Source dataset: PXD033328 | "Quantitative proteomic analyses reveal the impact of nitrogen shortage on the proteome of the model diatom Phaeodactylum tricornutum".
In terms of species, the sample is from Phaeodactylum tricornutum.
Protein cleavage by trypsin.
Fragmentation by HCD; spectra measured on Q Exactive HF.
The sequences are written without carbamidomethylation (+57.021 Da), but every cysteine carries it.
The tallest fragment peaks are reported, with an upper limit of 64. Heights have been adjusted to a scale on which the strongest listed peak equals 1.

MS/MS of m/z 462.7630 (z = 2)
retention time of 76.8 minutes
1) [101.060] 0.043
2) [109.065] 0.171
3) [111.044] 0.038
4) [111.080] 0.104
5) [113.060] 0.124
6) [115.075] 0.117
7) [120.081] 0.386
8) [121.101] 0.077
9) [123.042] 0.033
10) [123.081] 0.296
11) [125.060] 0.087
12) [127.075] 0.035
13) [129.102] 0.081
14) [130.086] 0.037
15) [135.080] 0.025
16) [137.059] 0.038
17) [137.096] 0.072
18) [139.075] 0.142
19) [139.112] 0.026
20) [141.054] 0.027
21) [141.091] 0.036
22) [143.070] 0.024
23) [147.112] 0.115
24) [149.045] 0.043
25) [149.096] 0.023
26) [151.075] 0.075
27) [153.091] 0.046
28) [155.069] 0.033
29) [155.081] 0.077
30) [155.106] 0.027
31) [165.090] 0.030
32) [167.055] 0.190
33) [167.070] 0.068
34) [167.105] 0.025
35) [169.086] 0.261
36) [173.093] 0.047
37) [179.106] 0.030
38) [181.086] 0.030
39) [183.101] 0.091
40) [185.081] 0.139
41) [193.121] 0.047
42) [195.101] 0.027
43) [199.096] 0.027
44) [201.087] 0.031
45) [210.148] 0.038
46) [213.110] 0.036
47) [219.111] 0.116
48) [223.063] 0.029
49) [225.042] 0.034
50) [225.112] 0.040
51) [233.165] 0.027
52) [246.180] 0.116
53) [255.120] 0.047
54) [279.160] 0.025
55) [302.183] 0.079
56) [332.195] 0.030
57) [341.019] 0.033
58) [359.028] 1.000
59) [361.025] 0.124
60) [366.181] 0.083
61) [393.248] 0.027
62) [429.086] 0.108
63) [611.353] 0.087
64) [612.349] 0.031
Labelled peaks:
- y1, 147.112
- y2, 246.180
- y3, 393.248
- y5, 611.353
- b2, 201.087
- y1-H2O, 129.102
- y1-NH3, 130.086
- a2, 173.093
- immonium F, 120.081
Sequence: EALFAFVK
Match probability: 98%
Error: -0.2 ppm; Share of listed intensity explained: 17%; Bonds covered: 5 of 7; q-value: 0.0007; Residues the ladder does not order: E1-A2, F4-A5